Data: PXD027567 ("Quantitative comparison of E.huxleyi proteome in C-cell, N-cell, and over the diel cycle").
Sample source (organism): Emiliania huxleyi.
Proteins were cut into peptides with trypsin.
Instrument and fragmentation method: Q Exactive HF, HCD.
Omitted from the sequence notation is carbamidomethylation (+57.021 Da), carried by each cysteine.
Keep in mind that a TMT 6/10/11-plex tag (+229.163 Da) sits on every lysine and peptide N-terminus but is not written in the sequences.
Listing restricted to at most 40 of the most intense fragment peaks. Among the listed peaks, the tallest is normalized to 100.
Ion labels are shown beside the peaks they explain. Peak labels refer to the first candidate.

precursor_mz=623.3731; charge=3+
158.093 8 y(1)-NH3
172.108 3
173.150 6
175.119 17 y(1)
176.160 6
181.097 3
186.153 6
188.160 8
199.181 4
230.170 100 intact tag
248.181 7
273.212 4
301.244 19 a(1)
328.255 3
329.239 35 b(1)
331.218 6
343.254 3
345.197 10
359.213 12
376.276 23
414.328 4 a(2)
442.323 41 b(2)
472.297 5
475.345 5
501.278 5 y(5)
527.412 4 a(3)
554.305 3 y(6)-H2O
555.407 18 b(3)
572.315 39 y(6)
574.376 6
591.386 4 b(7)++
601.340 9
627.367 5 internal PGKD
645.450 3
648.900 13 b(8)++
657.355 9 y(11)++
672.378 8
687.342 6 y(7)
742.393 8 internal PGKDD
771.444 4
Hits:
#1 VLIPGKDDAPTAGR (confidence 99%)
PTMs: only the fixed ones
Elemental formula: C77[13C]8H144N20[15N]2O24
Monoisotopic mass: 1867.0933 Da
Error: +2.2 ppm
Matched intensity: 70%
Bonds covered: 7 of 13
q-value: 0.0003
Precursor neutral mass: 1867.097 Da
Order not fixed by the main ion series: P4-D7, P10-G13
Likely co-fragmented peptide: ELEAVVK [z=2] - y(1) at 376.276; b(2) at 472.297; y(2) at 475.345; b(3) at 601.340; y(4) at 645.450; b(4) at 672.378; b(5) at 771.444